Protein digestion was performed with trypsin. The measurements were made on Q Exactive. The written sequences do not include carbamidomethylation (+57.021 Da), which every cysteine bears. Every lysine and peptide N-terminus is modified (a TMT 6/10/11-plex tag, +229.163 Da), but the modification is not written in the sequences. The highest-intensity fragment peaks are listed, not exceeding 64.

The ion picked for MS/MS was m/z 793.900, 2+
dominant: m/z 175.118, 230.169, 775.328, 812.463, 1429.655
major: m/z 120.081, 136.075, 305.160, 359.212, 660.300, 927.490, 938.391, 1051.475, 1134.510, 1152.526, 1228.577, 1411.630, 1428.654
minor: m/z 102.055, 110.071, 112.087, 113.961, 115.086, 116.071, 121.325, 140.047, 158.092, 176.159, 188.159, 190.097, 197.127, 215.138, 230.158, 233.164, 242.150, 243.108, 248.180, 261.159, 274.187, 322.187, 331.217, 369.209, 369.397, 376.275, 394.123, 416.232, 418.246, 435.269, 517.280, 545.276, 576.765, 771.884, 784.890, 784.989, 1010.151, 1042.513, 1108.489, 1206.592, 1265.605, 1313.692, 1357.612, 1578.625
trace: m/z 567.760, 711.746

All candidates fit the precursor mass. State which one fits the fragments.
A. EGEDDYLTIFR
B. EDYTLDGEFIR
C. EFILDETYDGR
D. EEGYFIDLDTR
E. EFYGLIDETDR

Option A.

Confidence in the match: confident, 99%
Fragment assignments:
102.055 immonium E
112.087 immonium R-NH3
120.081 immonium F
136.075 immonium Y
158.092 y1-NH3
175.118 y1
197.127 LT-H2O internal
215.138 LT internal
230.169 cleaved tag
233.164 IF-CO internal
261.159 IF internal
305.160 y2-NH3
322.187 y2
331.217 a1
359.212 b1
394.123 DDY internal
416.232 b2
418.246 y3-NH3
435.269 y3
517.280 a3
545.276 b3
660.300 b4
775.328 b5
784.890 p-H2O++
812.463 y6
927.490 y7
938.391 b6
1042.513 y8
1051.475 b7
1134.510 b8-H2O
1152.526 b8
1228.577 y10
1265.605 b9